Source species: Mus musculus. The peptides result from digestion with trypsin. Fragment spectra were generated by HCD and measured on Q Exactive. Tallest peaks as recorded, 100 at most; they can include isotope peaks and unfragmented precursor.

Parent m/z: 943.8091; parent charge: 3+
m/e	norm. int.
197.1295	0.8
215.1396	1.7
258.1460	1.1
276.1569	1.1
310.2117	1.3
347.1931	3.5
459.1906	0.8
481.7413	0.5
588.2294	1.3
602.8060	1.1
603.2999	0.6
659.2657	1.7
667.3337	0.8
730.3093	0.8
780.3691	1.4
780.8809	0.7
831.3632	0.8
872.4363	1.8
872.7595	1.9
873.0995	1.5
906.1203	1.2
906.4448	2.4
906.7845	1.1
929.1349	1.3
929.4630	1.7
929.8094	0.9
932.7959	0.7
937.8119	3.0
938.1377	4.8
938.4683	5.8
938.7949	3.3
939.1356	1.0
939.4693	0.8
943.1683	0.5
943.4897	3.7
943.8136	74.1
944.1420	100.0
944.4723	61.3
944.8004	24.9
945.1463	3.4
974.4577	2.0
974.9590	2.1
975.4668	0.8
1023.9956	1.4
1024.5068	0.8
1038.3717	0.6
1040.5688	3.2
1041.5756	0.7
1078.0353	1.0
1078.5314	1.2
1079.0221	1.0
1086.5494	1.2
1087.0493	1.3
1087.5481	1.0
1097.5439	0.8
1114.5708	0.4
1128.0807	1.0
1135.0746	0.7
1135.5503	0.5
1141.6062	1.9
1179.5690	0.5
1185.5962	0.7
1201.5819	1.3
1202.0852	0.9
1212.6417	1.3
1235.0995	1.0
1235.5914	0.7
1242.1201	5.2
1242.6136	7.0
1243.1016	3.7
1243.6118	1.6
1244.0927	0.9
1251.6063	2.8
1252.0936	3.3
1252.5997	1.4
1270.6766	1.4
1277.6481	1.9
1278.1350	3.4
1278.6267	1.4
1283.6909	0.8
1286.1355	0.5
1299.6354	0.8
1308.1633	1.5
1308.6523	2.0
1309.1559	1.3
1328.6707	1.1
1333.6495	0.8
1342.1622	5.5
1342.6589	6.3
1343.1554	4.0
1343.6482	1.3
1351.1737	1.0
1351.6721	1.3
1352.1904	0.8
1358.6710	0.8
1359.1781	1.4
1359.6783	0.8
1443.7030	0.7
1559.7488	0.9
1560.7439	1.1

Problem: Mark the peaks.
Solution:
276.1569 → y2 +EK
347.1931 → y3 +A
481.7413 → y8²⁺
602.8060 → y10²⁺ +IE
1333.6495 → y11 +E
667.3337 → y11²⁺
1559.7488 → y13 +PE
780.3691 → y13²⁺
1086.5494 → y18²⁺
1251.6063 → y21²⁺ +TND
1308.1633 → y22²⁺ +I
872.4363 → y22³⁺
1358.6710 → y23²⁺ +T
906.1203 → y23³⁺
215.1396 → b2 +IT
1270.6766 → b11
1078.0353 → b18²⁺
1242.1201 → b21²⁺ +VND
1277.6481 → b22²⁺ +A
1342.1622 → b23²⁺ +E
258.1460 → y2-H2O
1135.0746 → y19-H2O²⁺
1135.5503 → y19-NH3²⁺
1299.6354 → y22-NH3²⁺
197.1295 → b2-H2O
310.2117 → b3-H2O
937.8119 → prec-H2O³⁺
943.8136 → prec³⁺
944.1420 → prec³⁺ M+1
944.4723 → prec³⁺ M+2
944.8004 → prec³⁺ M+3
1078.5314 → b18²⁺ M+1
1087.0493 → y18²⁺ M+1
1087.5481 → y18²⁺ M+2
1242.6136 → b21²⁺ M+1
1342.6589 → b23²⁺ M+1
1343.1554 → b23²⁺ M+2
1343.6482 → b23²⁺ M+3
1359.1781 → y23²⁺ M+1
1359.6783 → y23²⁺ M+2
1560.7439 → y13 M+1

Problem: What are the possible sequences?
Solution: ITITNDQNRLTPEEIERMVNDAEK (99%)